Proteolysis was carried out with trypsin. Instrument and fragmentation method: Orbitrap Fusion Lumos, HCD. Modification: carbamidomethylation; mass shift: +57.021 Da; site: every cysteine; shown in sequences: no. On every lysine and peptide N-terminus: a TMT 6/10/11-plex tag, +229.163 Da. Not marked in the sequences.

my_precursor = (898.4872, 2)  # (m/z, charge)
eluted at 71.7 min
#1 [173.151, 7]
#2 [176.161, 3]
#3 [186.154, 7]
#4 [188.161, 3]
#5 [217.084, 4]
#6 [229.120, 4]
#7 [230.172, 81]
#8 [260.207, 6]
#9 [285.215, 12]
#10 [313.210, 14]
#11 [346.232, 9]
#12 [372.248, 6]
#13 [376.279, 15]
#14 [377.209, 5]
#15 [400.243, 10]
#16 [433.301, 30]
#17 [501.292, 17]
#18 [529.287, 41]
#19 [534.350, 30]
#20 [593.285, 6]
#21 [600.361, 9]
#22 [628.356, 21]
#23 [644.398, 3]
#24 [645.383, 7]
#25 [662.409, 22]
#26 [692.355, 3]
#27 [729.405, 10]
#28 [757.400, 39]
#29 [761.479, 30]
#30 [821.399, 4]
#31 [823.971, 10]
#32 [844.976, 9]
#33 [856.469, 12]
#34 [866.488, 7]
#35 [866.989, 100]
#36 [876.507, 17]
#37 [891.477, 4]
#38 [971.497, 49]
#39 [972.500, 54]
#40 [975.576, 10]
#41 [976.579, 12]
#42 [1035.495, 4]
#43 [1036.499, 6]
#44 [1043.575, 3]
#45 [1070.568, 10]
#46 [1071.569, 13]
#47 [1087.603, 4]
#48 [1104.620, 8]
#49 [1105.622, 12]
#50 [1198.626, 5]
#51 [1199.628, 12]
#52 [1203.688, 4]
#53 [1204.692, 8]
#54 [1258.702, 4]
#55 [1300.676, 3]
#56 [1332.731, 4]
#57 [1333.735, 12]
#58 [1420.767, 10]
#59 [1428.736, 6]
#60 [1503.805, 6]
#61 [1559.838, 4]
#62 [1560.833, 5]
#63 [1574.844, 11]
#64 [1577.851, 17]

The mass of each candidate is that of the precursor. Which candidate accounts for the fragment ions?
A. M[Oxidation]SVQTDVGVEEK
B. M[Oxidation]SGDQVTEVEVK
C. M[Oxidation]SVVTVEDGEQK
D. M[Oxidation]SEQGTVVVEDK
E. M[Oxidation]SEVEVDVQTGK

E, namely M[Oxidation]SEVEVDVQTGK.

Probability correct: 0.99
Fragment ions: intact tag at 230.17, y1 at 376.28, b1 at 377.21, b2-CH4SO at 400.24, y2 at 433.30, b3-CH4SO at 529.29, y3 at 534.35, b3 at 593.29, b4-CH4SO at 628.36, y4-H2O at 644.40, y4-NH3 at 645.38, y4 at 662.41, b4 at 692.36, b5-CH4SO at 757.40, y5 at 761.48, b5 at 821.40, b6-CH4SO at 856.47, precursor-CH4SO²⁺ at 866.49, y6 at 876.51, b7-CH4SO at 971.50, b7-CH4SO+i at 972.50, y7 at 975.58, b7 at 1035.50, b8-CH4SO at 1070.57, b8-CH4SO+i at 1071.57, y8-NH3 at 1087.60, y8 at 1104.62, b9-CH4SO at 1198.63, y9 at 1203.69, y10 at 1332.73